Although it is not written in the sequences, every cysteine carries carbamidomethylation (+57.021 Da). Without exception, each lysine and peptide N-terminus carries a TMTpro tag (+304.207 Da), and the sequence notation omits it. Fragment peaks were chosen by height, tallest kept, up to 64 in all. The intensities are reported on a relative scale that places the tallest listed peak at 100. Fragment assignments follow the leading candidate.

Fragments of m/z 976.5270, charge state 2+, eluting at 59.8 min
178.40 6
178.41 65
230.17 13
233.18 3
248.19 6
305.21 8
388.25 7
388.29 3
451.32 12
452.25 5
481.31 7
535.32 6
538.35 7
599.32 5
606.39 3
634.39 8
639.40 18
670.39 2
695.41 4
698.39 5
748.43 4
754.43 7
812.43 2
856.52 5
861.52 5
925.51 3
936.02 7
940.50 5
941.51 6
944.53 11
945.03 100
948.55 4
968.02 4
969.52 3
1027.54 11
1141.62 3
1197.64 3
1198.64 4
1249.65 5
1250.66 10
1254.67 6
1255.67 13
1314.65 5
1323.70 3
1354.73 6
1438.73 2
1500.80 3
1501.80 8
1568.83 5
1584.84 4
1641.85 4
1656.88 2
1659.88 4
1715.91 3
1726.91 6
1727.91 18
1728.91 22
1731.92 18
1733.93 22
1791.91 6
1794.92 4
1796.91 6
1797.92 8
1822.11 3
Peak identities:
| m/z | ion |
|---|---|
| 451.32 | y1 +K |
| 538.35 | y2 +S |
| 639.40 | y3 +T |
| 754.43 | y4 +D |
| 940.50 | y5 +W |
| 1027.54 | y6 +S |
| 1197.64 | y8 +GL |
| 1254.67 | y9 +G |
| 1500.80 | y11 +FV |
| 452.25 | b1 +M(ox) |
| 599.32 | b2 +F |
| 698.39 | b3 +V |
| 812.43 | b5 +GG |
| 925.51 | b6 +L |
| 535.32 | b2-CH4SO |
| 634.39 | b3-CH4SO |
| 748.43 | b5-CH4SO |
| 861.52 | b6-CH4SO |
| 948.55 | b7-CH4SO |
| 1249.65 | b9-CH4SO |
| 670.39 | a3 |
| 944.53 | parent-CH4SO²⁺ |
| 968.02 | parent-NH3²⁺ |
| 305.21 | cleaved tag |
| 941.51 | y5+i |
| 1198.64 | y8+i |
Peptide call: M(ox)FVGGLSWDTSK (very strong, 99%)
PTMs: oxidation on M1
Chemical formula: C76[13C]14H140N16[15N]4O25S
Monoisotopic mass: 1951.0370 Da
Precursor error: +1.2 ppm
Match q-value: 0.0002
Precursor neutral mass: 1951.039 Da

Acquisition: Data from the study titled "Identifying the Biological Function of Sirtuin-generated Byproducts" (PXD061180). Material from Homo sapiens was analysed. Recorded for this sample: strain: HCT116; material: cell lysate; extract: soluble fraction after 48-58 °C heat gradient; multiplexed treatments: water control, O-acetyl-ADP-ribose, ADP-ribose, nicotinamide, NAD, AMP (1 mM each). Peptides were produced with trypsin as the protease. Instrument = Orbitrap Fusion Lumos; fragmentation = HCD.